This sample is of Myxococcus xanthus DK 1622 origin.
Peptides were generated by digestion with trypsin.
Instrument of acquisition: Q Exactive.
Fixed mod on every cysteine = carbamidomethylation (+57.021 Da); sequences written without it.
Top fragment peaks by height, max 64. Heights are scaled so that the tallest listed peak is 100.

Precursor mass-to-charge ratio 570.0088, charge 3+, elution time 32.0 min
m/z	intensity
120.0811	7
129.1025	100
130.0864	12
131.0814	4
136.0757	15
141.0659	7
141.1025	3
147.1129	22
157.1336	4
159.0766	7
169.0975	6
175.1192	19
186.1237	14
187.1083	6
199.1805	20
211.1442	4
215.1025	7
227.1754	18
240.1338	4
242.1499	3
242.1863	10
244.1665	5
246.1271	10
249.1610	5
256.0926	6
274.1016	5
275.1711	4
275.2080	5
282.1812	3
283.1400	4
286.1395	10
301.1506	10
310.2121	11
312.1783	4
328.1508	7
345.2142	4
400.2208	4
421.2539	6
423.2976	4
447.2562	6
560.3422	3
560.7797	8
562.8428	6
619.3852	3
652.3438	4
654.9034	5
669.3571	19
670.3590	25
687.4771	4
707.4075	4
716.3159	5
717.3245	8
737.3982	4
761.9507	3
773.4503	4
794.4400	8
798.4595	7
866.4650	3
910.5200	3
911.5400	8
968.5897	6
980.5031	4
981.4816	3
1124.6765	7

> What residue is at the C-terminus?
Residue: lysine (K).

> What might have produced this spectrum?
1. GKDVAIGVSGHSVIIKK (confidence 0.99)

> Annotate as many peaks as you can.
y(1)-H2O (129.1025), y(1)-NH3 (130.0864), y(1) (147.1129), b(2)-NH3 (169.0975), b(2) (186.1237), internal-AIG (242.1499), y(2) (275.2080), b(3)-H2O (283.1400), internal-DVA (286.1395), b(3) (301.1506), b(7)-H2O++ (312.1783), b(4) (400.2208), y(11)++ (562.8428), y(12)++ (619.3852), y(13)++ (654.9034), y(6) (687.4771), y(15)++ (761.9507), b(10)-H2O (866.4650), y(9) (968.5897), y(11) (1124.6765)

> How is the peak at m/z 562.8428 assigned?
It is y(11)++ at m/z 562.8428: the last 11 residues (GVSGHSVIIKK), charge 2+.

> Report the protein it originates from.
Type IV pilus biogenesis protein PilM (pilM, Q1D0B0), residues 109 to 125.

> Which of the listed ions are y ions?
y1, y2, y6, y9, y11, y12, y13 and y15.